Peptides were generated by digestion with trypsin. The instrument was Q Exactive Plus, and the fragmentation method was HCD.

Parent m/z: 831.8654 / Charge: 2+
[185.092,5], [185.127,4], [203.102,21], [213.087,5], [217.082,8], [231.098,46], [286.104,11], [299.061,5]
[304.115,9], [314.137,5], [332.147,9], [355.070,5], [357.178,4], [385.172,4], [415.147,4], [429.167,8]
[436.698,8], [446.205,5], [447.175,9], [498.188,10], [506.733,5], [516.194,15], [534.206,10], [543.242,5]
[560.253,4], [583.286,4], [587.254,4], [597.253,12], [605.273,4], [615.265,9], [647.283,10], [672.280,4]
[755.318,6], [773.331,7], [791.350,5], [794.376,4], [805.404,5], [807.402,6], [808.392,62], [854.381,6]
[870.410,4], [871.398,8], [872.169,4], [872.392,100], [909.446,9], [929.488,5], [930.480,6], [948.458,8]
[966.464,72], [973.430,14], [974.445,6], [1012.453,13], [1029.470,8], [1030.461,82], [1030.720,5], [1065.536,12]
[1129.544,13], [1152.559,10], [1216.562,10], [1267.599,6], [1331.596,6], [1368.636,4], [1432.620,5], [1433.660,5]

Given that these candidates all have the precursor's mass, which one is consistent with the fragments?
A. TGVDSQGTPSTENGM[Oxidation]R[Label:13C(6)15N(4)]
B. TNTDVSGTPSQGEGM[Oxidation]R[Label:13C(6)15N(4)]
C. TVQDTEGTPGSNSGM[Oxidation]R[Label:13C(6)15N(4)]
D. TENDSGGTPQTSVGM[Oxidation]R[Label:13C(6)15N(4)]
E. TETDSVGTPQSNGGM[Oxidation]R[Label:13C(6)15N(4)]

Answer E: TETDSVGTPQSNGGM[Oxidation]R[Label:13C(6)15N(4)]. Looking at matched b and y ions, we get 2 for A, 2 for B, 2 for C, 4 for D and 17 for E.

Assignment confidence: 0.99
Marked peaks:
ion	m/z
y8	872.39
y10	1030.46
y10-64	966.46
y8-64	808.39
b2	231.10
a2	203.10
b5-18	516.19
y9	973.43
y10-18	1012.45
y11	1129.54
y11-64	1065.54
TDS-18 internal	286.10
y12-64	1152.56
b5	534.21
y6	647.28
y12	1216.56
b4	447.18
y9-64	909.45
TDS internal	304.12
b6-18	615.27
b3	332.15
TD internal	217.08
y8^2+	436.70
b4-18	429.17
b8-18	773.33
b14	1331.60
y8-18	854.38
y13-64	1267.60
y4	446.21
b8	791.35
y14	1432.62
y10-18^2+	506.73
b2-18	213.09
b3-18	314.14
y5	560.25
y14-64	1368.64
y6-64	583.29
y1	185.13
b7-18	672.28